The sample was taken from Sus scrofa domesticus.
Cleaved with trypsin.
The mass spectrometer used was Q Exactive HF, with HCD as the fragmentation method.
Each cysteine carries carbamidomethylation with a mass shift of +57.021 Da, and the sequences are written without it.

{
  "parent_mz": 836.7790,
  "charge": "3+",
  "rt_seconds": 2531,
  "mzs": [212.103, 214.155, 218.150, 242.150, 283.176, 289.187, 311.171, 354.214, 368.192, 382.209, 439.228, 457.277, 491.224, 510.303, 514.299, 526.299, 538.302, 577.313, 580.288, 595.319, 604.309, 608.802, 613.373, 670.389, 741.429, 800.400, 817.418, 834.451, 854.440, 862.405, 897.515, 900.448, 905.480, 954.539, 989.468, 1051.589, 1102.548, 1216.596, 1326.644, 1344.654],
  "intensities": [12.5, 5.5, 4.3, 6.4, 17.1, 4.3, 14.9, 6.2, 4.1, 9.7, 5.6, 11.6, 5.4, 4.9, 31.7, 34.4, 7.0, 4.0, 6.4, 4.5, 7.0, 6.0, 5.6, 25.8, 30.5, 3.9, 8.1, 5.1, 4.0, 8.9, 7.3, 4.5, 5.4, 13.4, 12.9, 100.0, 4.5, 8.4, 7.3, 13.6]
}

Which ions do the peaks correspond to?
1051.589 y13; 526.299 y13(2+); 514.299 y6; 741.429 y9; 670.389 y8; 311.171 internal PGGV; 1344.654 b17; 954.539 y12; 989.468 b12; 212.103 internal PGG; 457.277 y5; 382.209 internal PGGVA; 1216.596 b15; 817.418 b10; 897.515 y11; 1326.644 b17-H2O; 604.309 b7; 242.150 internal GAL; 613.373 y7; 439.228 internal PGGVAG; 491.224 b6; 1102.548 b13; 289.187 y3; 218.150 y2

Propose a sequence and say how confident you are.
YGAAGALGGVGDLGGAGIPGGVAGVGPAAAK
Probability correct: 99%
Next best: none

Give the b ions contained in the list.
b6, b7, b10, b12, b13, b15 and b17.

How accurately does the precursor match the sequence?
Expected m/z 836.7784; deviation +0.8 ppm.

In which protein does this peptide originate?
Elastin (A0A480N1Y7), residues 616 to 646; number of other genes with the same peptide: 11.

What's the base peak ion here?
For m/z 1051.589, the assignment is y13: the last 13 residues (PGGVAGVGPAAAK), charge 1+.